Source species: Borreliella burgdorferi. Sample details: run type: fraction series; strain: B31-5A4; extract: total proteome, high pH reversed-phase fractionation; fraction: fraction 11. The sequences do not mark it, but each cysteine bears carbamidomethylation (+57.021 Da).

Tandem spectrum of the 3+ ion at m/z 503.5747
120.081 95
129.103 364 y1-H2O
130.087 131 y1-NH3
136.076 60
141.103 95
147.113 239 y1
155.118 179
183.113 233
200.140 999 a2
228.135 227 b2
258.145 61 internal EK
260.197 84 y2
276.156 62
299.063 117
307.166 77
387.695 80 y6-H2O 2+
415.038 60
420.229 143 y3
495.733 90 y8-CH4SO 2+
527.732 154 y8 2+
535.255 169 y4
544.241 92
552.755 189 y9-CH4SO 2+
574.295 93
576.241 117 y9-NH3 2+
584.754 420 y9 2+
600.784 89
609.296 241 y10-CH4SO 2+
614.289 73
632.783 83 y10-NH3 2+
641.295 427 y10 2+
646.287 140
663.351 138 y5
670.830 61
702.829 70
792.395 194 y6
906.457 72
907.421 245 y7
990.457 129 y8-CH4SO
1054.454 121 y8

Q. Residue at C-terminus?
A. The residue is lysine (K).

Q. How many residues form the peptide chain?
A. 12 residues long.

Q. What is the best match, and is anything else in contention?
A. NILNM[+15.9949]DEKDCLK
Confidence: near certain, 99%

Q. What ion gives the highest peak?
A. You are looking at a2 at m/z 200.140, which corresponds to the first 2 residues (NI), charge 1+, minus CO.

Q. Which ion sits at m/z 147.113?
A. For m/z 147.113, the assignment is y1: the last residue (K), charge 1+.